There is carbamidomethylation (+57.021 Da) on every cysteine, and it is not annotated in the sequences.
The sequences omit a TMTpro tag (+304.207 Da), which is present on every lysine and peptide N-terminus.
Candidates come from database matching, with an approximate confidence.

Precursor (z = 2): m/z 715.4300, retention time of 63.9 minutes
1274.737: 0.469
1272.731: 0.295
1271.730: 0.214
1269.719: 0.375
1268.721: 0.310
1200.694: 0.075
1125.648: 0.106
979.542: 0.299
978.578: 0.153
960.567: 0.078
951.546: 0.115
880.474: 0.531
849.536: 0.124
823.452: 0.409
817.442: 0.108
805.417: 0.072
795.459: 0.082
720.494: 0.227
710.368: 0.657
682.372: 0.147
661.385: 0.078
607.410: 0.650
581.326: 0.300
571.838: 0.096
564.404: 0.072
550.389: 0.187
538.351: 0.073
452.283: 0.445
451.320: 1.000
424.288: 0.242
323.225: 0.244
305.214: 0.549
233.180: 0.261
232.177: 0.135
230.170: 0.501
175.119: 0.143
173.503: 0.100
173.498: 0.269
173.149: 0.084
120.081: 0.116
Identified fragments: y1+ 451.320; y2+ 550.389; y3+ 607.410; y4+ 720.494; y5+ 849.536; y6+ 978.578; b1+ 452.283; b2+ 581.326; b3+ 710.368; b4+ 823.452; b5+ 880.474; b6+ 979.542; y6-H2O+ 960.567; a1+ 424.288; a3+ 682.372; a4+ 795.459; a6+ 951.546; imm(F) 120.081; cleaved tag 305.214
Candidate peptides:
#1 FEELGVK (99%)
Modified residues: only the fixed ones | Molecular formula: C54[13C]14H110N10[15N]4O18 | Precursor error: -1.3 ppm | Backbone bonds with an ion: 6 of 6 | Organism: Rattus norvegicus | Measured neutral mass: 1428.845 Da

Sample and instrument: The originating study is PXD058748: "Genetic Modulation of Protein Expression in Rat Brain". Organism: Rattus norvegicus. Experimental condition: material: whole brain. The peptides result from digestion with trypsin. The spectra come from Orbitrap Fusion, and fragmentation was by HCD.